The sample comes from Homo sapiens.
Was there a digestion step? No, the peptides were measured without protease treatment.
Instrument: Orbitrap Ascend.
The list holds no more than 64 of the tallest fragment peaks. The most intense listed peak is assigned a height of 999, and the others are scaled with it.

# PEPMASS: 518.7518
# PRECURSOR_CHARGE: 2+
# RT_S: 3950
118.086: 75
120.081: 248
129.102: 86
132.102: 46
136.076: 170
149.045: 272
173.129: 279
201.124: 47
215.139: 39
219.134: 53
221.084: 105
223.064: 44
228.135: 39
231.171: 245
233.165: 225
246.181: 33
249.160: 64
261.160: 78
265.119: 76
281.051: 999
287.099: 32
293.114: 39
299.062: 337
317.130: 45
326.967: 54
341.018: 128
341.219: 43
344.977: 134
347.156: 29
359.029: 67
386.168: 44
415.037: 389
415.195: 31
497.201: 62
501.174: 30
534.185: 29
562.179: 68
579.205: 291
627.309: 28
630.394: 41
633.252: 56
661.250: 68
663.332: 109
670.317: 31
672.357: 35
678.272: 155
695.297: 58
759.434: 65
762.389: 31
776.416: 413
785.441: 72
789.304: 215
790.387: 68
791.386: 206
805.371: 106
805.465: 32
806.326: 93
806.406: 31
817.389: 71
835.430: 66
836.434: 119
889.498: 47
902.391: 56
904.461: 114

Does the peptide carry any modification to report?
No, nothing to report.

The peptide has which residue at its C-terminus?
That is valine (V).

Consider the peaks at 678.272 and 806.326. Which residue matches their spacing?
Observed 128.054, residue mass 128.059, matched to glutamine (Q).

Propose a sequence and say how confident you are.
YEDGNVQLV
Match confidence: firm
Other candidates: none close

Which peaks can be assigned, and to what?
| m/z | ion |
|---|---|
| 118.086 | y1 |
| 136.076 | immonium Y |
| 231.171 | y2 |
| 265.119 | a2 |
| 287.099 | internal-DGN |
| 293.114 | b2 |
| 341.219 | y3-18 |
| 386.168 | internal-DGNV |
| 562.179 | b5-17 |
| 579.205 | b5 |
| 661.250 | b6-17 |
| 678.272 | b6 |
| 789.304 | b7-17 |
| 806.326 | b7 |
| 902.391 | b8-17 |

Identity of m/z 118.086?
The identity of the m/z 118.086 peak is y1: the last residue (V), charge 1+.

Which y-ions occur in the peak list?
y1 and y2.

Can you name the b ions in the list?
b2, b5, b6 and b7.